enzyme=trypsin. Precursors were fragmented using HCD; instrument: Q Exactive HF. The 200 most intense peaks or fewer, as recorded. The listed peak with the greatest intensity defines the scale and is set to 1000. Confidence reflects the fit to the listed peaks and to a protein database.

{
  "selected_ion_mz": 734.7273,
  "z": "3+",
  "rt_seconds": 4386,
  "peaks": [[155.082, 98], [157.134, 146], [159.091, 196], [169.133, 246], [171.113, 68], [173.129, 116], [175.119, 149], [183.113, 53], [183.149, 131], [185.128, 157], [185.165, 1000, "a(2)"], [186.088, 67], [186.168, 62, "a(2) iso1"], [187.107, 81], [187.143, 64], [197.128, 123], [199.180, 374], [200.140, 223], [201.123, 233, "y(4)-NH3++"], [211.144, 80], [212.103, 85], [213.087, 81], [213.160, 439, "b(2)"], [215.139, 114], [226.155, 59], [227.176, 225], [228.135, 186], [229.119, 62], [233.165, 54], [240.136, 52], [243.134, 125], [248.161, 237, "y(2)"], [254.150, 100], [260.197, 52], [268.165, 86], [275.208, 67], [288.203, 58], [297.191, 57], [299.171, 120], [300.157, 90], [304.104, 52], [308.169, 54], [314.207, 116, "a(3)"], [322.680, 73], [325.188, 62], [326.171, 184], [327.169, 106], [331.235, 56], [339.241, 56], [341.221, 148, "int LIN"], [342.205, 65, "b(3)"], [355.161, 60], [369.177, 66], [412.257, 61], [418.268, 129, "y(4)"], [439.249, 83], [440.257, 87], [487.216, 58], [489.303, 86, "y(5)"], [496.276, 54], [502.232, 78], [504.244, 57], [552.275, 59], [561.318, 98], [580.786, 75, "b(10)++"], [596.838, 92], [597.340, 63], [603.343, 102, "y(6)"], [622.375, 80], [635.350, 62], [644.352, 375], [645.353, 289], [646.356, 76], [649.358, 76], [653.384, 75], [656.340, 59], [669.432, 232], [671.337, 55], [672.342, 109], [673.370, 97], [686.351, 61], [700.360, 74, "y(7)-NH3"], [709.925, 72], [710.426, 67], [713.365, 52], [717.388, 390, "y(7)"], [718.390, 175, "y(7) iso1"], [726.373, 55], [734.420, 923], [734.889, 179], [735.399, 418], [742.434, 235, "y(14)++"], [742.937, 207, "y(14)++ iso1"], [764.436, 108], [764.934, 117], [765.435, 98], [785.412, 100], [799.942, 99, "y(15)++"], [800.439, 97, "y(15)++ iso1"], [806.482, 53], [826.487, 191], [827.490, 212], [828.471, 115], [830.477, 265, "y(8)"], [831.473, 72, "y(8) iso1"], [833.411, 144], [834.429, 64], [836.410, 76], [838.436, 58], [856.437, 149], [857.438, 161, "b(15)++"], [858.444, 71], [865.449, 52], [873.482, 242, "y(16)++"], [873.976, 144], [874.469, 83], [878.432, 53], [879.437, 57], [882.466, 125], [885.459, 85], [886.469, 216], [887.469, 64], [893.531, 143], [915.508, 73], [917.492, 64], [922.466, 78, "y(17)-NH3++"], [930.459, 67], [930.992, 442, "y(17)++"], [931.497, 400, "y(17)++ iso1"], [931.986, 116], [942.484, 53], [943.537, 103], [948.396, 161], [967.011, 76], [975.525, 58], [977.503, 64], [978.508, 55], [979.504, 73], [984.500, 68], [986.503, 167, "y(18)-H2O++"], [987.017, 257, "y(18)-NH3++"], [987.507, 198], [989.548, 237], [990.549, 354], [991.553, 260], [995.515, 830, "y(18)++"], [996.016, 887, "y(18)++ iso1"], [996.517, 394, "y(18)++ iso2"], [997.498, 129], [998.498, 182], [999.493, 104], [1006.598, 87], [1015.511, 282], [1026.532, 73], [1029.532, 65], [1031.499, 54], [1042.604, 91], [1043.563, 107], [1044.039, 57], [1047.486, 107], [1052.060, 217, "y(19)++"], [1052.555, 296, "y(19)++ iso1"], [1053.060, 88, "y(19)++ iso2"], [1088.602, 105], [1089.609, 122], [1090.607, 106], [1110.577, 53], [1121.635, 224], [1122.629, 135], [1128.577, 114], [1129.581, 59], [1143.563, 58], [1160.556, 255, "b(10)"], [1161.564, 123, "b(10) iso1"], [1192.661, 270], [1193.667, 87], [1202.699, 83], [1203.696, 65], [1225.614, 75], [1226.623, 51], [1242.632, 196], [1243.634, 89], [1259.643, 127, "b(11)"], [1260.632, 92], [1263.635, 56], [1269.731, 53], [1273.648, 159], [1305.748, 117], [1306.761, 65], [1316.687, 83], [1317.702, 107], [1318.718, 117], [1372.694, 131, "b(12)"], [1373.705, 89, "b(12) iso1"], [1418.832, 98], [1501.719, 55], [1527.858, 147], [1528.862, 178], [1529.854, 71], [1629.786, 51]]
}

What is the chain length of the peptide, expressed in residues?
Number of residues: 20.

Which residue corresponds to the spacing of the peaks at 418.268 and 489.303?
Gap 71.035: alanine (A), residue mass 71.037.

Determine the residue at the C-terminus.
Lysine (K)

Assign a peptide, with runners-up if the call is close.
#1 VLEDFDGRIDVLINNAGITK	0.99